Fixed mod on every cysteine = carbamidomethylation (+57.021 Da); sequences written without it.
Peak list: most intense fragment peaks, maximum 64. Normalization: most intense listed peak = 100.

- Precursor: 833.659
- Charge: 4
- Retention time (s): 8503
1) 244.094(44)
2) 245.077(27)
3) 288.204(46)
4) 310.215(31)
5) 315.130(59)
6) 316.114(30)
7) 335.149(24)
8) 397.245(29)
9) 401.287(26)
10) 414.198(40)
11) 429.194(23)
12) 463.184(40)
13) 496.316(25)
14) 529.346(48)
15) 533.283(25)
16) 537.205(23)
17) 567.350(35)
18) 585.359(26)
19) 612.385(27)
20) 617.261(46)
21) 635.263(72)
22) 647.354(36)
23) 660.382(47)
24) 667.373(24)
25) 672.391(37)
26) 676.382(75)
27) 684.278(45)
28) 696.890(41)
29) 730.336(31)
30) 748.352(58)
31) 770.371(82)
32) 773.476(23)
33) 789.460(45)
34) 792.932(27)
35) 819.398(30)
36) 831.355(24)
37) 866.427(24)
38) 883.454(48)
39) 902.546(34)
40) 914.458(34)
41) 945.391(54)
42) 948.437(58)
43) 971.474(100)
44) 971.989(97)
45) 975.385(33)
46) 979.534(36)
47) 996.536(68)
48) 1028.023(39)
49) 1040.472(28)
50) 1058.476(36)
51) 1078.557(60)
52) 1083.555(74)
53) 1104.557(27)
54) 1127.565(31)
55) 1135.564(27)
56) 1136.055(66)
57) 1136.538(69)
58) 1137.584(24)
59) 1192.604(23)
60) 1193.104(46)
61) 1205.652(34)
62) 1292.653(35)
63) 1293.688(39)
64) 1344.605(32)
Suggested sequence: TAFDEAIAELDTLNEDSYKDSTLIM(ox)QLLR (confident)
Mods: oxidation on M25
Monoisotopic mass: 3330.6177 Da
Intensity explained: 45%
Cleavages seen: 17 of 28
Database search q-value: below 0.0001
Neutral mass: 3330.607 Da
Fragment matches: 288.204 is y2, 316.114 is internal DEA, 401.287 is y3, 429.194 is internal DEAI, 463.184 is internal AFDE, 529.346 is y4, 612.385 is y5-CH4SO, 617.261 is b6-H2O, 635.263 is b6, 667.373 is y11(2+), 676.382 is y5, 730.336 is b7-H2O, 748.352 is b7, 789.460 is y6, 819.398 is b8, 902.546 is y7, 914.458 is y15(2+), 948.437 is b9, 971.474 is y16(2+), 1028.023 is y17(2+), 1078.557 is y18(2+), 1127.565 is y19-NH3(2+), 1136.055 is y19(2+), 1192.604 is y20(2+), 1193.104 is y20(2+) M+1, 1205.652 is y10, 1292.653 is y22(2+)
Probable second peptide in the scan: AQGLPWSCTVEDVLNFFSDCR, charge 3, m/z 834.37; its peaks: 335.149 is y2, 537.205 is y4, 684.278 is y5, 945.391 is y7, 1058.476 is y8

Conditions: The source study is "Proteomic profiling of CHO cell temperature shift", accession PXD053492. Species: Cricetulus griseus. The protease here was trypsin. Spectra from Orbitrap Eclipse, fragmentation method HCD.